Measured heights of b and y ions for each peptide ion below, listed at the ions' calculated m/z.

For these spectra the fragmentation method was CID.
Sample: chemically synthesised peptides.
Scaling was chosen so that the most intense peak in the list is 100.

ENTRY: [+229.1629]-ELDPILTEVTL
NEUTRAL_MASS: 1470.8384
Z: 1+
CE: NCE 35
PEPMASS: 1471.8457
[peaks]
472.297 4% = b2
587.324 100% = b3
684.377 4% = b4
797.461 21% = b5
885.529 6% = y8
910.545 21% = b6
1011.592 12% = b7
1113.640 6% = y10
1140.635 28% = b8
1239.703 31% = b9
1340.751 16% = b10

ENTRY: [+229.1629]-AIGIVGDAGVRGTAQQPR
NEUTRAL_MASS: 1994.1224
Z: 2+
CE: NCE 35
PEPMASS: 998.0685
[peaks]
301.207 4% = b1
414.291 7% = b2
471.313 13% = b3
528.289 1% = y4
570.815 30% = y11(2+)
584.397 13% = b4
599.326 2% = y5
628.329 1% = y12(2+)
656.839 1% = y13(2+)
683.465 13% = b5
700.374 2% = y6
706.374 1% = y14(2+)
740.487 5% = b6
757.395 14% = y7
762.916 1% = y15(2+)
791.426 3% = y16(2+)
798.457 2% = b15(2+)
847.968 5% = y17(2+)
855.514 100% = b7
862.486 9% = b16(2+)
911.013 7% = b17(2+)
913.496 2% = y8
926.551 4% = b8
983.572 2% = b9
1069.586 2% = y10
1082.641 3% = b10
1140.623 73% = y11
1238.742 9% = b11
1255.650 2% = y12
1295.763 6% = b12
1312.672 1% = y13
1467.848 1% = b14
1595.907 2% = b15
1723.965 4% = b16
1821.018 2% = b17

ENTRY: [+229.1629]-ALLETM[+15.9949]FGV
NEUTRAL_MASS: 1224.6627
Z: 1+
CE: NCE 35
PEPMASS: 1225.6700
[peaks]
414.291 18% = b2
527.375 33% = b3
570.259 6% = y5
656.418 82% = b4
757.466 67% = b5
812.386 5% = y7
904.501 64% = b6
925.470 6% = y8
1051.570 100% = b7
1108.591 50% = b8

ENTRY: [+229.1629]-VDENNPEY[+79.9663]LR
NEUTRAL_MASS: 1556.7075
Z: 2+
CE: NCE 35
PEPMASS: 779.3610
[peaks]
288.203 3% = y2
329.239 17% = b1
444.266 100% = b2
531.233 30% = y3
573.308 27% = b3
660.275 4% = y4
687.351 24% = b4
757.328 72% = y5
801.394 70% = b5
871.371 22% = y6
898.447 3% = b6
985.414 27% = y7
1027.489 37% = b7
1114.456 17% = y8
1229.483 25% = y9
1270.519 12% = b8
1383.603 21% = b9